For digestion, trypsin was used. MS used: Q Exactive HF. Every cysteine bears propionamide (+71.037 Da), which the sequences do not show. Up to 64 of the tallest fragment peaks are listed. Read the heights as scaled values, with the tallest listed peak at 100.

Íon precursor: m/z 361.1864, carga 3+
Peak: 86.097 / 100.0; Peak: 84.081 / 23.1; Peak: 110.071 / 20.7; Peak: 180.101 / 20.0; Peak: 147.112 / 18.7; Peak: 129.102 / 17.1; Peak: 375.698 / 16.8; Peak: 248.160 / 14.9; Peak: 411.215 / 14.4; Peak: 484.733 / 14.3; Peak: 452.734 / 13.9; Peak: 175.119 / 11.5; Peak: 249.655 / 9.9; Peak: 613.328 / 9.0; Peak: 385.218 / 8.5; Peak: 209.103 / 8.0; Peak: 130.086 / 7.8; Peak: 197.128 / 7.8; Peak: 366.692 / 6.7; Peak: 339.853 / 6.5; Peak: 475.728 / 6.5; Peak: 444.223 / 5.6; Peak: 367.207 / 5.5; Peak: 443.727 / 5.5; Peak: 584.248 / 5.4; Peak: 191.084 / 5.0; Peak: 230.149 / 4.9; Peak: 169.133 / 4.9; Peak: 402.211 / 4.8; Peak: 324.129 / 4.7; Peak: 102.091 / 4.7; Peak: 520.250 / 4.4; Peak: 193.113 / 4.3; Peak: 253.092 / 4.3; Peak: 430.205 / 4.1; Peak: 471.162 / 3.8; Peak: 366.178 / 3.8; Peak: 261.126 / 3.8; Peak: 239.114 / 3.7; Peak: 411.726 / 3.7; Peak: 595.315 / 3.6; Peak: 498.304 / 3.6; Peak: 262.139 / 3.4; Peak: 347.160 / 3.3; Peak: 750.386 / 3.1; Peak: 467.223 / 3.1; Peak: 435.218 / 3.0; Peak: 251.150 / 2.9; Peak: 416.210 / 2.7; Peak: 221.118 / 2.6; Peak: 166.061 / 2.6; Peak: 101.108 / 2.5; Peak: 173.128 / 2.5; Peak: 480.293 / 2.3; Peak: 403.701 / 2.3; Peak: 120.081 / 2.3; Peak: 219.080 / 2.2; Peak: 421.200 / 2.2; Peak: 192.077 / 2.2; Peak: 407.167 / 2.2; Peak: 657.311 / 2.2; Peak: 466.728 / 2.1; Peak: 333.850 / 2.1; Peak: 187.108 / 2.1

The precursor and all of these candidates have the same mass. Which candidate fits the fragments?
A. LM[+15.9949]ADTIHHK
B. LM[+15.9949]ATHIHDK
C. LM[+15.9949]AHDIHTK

C, peptide LM[+15.9949]AHDIHTK. The counts of b and y ions that match are 6 for A, 7 for B and 13 for C.

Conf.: 99%
Assignments: [(147.11, "y1"), (248.16, "y2"), (385.22, "y3"), (193.11, "y3(2+)"), (498.30, "y4"), (249.66, "y4(2+)"), (613.33, "y5"), (750.39, "y6"), (375.70, "y6(2+)"), (411.22, "y7(2+)"), (484.73, "y8(2+)"), (261.13, "b2"), (584.25, "b5"), (129.10, "y1-H2O"), (130.09, "y1-NH3"), (230.15, "y2-H2O"), (367.21, "y3-H2O"), (480.29, "y4-H2O"), (595.32, "y5-H2O"), (366.69, "y6-H2O(2+)"), (402.21, "y7-H2O(2+)"), (452.73, "y8-CH4SO(2+)"), (475.73, "y8-H2O(2+)"), (197.13, "b2-CH4SO"), (520.25, "b5-CH4SO"), (339.85, "p-CH4SO(3+)"), (191.08, "int(M[+15.9949]A-CO)"), (209.10, "int(AH)"), (219.08, "int(M[+15.9949]A)"), (239.11, "int(HT)"), (251.15, "int(IH)"), (253.09, "int(HD)"), (324.13, "int(AHD)"), (366.18, "int(HDI)"), (467.22, "int(DIHT)"), (471.16, "int(M[+15.9949]AHD)"), (84.08, "Imm-K-NH3"), (86.10, "Imm-L/I"), (101.11, "Imm-K"), (110.07, "Imm-H")]